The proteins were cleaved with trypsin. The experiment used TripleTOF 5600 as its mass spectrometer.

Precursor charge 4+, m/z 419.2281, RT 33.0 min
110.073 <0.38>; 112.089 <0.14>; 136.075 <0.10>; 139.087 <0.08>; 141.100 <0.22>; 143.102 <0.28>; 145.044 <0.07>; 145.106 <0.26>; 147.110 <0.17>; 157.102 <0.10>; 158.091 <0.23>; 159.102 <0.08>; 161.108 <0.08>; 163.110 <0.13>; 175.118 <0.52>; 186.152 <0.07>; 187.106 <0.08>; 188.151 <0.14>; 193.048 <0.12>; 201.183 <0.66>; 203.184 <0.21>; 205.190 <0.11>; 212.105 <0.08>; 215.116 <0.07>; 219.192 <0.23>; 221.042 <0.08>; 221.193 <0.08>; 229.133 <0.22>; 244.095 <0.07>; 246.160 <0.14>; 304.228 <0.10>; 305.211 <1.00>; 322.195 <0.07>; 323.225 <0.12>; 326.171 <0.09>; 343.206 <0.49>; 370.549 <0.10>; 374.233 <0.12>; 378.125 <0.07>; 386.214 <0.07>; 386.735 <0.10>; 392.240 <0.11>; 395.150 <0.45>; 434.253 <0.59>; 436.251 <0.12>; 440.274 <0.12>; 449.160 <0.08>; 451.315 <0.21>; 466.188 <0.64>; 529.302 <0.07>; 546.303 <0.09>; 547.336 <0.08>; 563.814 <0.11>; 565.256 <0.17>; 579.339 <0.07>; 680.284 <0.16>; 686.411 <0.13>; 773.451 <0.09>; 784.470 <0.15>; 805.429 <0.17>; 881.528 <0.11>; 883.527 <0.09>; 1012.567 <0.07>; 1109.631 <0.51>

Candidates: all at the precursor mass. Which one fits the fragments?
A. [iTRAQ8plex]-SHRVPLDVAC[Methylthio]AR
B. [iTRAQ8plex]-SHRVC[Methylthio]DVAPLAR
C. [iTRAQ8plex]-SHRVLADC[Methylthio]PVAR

A ([iTRAQ8plex]-SHRVPLDVAC[Methylthio]AR). b and y ions matched to peaks: 12 for A, 6 for B and 6 for C.

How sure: 99%
Interpreted peaks: 305.211 = cleaved tag | 466.188 = y4 | 175.118 = y1 | 1109.631 = b7 | 343.206 = b3++ | 395.150 = y3 | 110.073 = Imm-H | 158.091 = y1-NH3 | 565.256 = y5 | 680.284 = y6 | 784.470 = b4 | 881.528 = b5 | 392.240 = b1 | 370.549 = b7+++ | 326.171 = int(PLD) | 449.160 = y4-NH3 | 378.125 = y3-NH3 | 529.302 = b2